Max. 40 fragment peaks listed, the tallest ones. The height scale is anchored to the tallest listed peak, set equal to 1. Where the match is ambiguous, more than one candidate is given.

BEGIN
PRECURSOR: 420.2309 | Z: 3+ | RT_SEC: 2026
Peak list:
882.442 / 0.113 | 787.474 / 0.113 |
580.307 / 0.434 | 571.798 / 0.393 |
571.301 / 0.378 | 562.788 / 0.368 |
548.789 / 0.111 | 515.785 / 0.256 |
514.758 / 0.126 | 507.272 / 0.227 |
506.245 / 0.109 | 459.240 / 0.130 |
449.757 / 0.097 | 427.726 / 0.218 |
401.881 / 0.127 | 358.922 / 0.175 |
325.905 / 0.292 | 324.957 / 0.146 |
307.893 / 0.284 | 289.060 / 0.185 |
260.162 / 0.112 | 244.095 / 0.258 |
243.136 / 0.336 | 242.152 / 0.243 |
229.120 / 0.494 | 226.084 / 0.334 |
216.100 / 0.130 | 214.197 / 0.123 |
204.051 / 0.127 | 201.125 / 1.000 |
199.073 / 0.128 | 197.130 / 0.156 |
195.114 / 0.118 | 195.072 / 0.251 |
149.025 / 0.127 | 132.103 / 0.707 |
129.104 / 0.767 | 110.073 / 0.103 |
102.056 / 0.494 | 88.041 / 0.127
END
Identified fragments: {"88.041": "D immonium", "102.056": "E immonium", "132.103": "y1+", "201.125": "a2+", "216.100": "int(EN-CO)", "226.084": "int(EN-H2O)", "229.120": "b2+", "242.152": "y2-H2O+", "243.136": "y2-NH3+", "244.095": "int(EN)", "260.162": "y2+", "449.757": "y8-H2O++", "507.272": "y9-NH3++", "515.785": "y9++", "571.301": "y10-H2O++", "571.798": "y10-NH3++", "580.307": "y10++", "787.474": "y7+", "882.442": "b8-H2O+"}
Best hit: VENEDKKGVQL
P(correct): 0.99
Also possible: none
Error: +11.4 ppm; Matched intensity: 60%; Cleavages seen: 5 of 10; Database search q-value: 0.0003; Species: Homo sapiens

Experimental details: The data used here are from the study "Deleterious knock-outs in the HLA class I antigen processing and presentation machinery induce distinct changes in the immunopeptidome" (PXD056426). Sample from Homo sapiens. Experimental condition: strain: HAP1; material: cultured cells; extract: HLA class I immunopeptides (W6/32 immunoprecipitation). Prep note: protease digestion skipped. Spectra from Q Exactive HF, fragmentation method HCD.